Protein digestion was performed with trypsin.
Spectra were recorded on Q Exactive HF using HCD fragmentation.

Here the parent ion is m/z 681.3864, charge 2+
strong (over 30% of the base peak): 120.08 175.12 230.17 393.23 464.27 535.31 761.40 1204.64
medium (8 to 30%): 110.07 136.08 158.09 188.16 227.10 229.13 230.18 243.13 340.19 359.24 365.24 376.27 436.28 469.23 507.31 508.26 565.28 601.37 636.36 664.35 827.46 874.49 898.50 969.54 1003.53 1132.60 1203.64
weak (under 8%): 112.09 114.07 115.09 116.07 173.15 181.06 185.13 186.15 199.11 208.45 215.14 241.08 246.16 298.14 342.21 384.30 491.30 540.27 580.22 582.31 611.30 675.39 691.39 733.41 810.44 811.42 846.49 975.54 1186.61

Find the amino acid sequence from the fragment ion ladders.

The precursor m/z of 681.3864 at charge 2+ translates to a neutral mass of 1360.758 Da.

y series | from C-terminus | start H2O + H+ (19.018):
y1 175.12: +156.10 = R
y2 246.16: +71.04 = A
y3 359.24: +113.08 = L/I
y5 601.37: +242.13 = a mass that would fit E + L/I
y7 827.46: +226.09 = a mass that would fit E + P
y8 898.50: +71.04 = A
y9 969.54: +71.04 = A
Intact peptide (MH+) less the final y ion: 392.23 = Y with the terminal +229.16

b series | from N-terminus | start H+ (1.007):
b1 393.23: +392.22 = Y with the terminal +229.16
b2 464.27: +71.04 = A
b3 535.31: +71.04 = A
b5 761.40: +226.09 = a mass that would fit E + P
b6 874.49: +113.09 = L/I
b7 1003.53: +129.04 = E
Last b ion to MH+ minus water: 340.22 = a gap, not read here

What the steps support is [TMT6plex]-YAA[226.09]LELAR; they leave the rest open. L stands for leucine or isoleucine, which have the same mass.

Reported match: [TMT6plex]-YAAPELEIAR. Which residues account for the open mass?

- PE: calculated 226.095, observed 226.09
The whole peptide comes to 1360.755 Da, against 1360.758 measured.

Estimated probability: 99%
Ions assigned:
175.12,y1
246.16,y2
359.24,y3
601.37,y5
827.46,y7
898.50,y8
969.54,y9
393.23,b1
464.27,b2
535.31,b3
761.40,b5
874.49,b6
1003.53,b7
158.09,y1-NH3
229.13,y2-NH3
342.21,y3-NH3
810.44,y7-NH3
365.24,a1
436.28,a2
507.31,a3
733.41,a5
846.49,a6
975.54,a7
185.13,int(IA)
199.11,int(PE-CO)
215.14,int(EL-CO)
227.10,int(PE)
243.13,int(EL)
298.14,int(APE)
340.19,int(PEL)
469.23,int(PELE)
582.31,int(PELEI)
112.09,Imm-R-NH3
136.08,Imm-Y
230.17,tag ion